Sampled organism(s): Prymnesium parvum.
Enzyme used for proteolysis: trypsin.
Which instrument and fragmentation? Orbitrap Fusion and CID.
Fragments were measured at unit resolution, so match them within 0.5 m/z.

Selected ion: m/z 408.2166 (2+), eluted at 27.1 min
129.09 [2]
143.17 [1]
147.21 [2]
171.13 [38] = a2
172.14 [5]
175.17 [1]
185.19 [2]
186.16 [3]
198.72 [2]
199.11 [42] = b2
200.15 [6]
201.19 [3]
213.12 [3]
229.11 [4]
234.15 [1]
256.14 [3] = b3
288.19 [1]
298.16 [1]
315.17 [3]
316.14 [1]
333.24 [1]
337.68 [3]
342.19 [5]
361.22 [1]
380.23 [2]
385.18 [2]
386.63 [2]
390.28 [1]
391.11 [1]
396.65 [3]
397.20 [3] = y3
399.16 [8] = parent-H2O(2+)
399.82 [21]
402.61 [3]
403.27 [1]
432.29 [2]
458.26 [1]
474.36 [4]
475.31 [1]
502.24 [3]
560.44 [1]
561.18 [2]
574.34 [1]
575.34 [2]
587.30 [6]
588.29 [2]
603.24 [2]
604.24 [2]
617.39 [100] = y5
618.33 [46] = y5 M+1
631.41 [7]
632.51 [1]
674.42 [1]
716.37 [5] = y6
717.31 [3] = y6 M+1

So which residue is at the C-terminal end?
Lysine, symbol K.

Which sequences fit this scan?
1. VVGYYSK, 99%

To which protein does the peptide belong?
ATP-dependent Clp protease proteolytic subunit (AB1Y20_002648, A0AB34JB78), residues 192 to 198.

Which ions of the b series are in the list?
b2 and b3.

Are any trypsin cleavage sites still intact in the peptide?
The peptide contains none.